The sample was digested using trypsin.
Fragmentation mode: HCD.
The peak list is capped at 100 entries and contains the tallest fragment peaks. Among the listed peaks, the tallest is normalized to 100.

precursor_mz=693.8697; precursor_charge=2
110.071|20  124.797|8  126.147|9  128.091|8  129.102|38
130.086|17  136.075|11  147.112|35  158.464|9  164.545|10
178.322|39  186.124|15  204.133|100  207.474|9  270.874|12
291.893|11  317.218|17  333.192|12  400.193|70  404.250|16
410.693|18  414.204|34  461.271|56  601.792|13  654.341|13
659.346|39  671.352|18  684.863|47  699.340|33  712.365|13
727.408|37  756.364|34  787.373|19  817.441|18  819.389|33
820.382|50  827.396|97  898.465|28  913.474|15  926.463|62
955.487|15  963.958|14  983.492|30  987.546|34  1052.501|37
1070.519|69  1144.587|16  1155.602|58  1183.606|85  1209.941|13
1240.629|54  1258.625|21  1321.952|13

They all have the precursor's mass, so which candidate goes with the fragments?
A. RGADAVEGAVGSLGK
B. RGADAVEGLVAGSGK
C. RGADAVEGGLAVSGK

RGADAVEGAVGSLGK, labeled A. Series b and y, matched ions: 17 for A, 9 for B and 11 for C.

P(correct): 99%
Fragment assignments: 147.112 [y1+], 204.133 [y2+], 317.218 [y3+], 404.250 [y4+], 461.271 [y5+], 817.441 [y9+], 987.546 [y11+], 400.193 [b4+], 699.340 [b7+], 756.364 [b8+], 827.396 [b9+], 414.204 [b9++], 926.463 [b10+], 983.492 [b11+], 1070.519 [b12+], 1183.606 [b13+], 1240.629 [b14+], 129.102 [y1-H2O+], 130.086 [y1-NH3+], 186.124 [y2-H2O+], 1155.602 [y13-H2O+], 1052.501 [b12-H2O+], 684.863 [prec-H2O++]